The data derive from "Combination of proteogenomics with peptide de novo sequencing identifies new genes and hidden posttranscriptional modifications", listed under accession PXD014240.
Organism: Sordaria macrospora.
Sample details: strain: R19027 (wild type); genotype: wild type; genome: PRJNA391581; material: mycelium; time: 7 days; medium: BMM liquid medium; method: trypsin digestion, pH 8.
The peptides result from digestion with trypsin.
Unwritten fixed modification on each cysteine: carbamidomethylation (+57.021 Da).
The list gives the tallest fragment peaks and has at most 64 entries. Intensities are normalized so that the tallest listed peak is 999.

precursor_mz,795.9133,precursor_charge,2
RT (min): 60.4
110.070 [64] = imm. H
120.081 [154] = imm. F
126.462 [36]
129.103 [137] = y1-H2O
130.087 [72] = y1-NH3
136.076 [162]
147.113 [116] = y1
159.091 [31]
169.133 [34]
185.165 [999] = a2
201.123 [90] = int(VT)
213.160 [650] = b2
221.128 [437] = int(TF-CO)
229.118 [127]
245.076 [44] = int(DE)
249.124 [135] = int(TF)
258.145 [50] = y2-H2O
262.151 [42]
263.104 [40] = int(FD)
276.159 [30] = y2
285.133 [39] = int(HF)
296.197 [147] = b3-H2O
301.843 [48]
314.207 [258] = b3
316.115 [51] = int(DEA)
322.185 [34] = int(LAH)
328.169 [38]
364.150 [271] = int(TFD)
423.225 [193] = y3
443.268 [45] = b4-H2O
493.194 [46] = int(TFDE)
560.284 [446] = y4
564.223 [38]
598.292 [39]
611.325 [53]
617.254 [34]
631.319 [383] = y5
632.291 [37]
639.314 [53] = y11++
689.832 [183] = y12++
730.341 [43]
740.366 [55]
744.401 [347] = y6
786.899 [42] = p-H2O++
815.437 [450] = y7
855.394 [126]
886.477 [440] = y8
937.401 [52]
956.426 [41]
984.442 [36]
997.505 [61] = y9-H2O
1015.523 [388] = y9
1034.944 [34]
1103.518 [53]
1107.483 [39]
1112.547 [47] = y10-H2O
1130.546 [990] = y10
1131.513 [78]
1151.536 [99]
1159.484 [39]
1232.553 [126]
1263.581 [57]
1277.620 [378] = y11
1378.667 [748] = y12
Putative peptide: LVTFDEAALAHFEK
Match confidence: 99%
Molecular formula: C74H111N17O22 | Theoretical neutral mass: 1589.8090 Da | Precursor mass error: +1.9 ppm | Bond coverage: 12 of 13 | Source protein: Isocitrate lyase (SMACR_05989, A0A8S8ZY88) | Species: Sordaria macrospora | Measured neutral mass: 1589.812 Da | Order not shown by the fragments: L1-V2